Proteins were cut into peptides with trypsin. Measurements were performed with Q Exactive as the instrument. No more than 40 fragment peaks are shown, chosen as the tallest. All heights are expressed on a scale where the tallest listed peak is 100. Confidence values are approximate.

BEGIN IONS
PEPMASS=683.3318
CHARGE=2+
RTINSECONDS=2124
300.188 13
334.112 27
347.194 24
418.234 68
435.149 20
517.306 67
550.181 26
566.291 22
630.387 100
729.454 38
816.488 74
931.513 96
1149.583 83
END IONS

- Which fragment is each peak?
  347.194 is y(3) +EAK; 418.234 is y(4) +A; 517.306 is y(5) +V; 630.387 is y(6) +I; 729.454 is y(7) +V; 816.488 is y(8) +S; 931.513 is y(9) +D; 1149.583 is y(10) +W(diox); 435.149 is b(3) +TDW(diox); 550.181 is b(4) +D; 566.291 is y(10)-H2O++

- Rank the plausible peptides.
  TDW(diox)DSVIVAEAK
Conf.: 90%

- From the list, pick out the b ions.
  b3 and b4.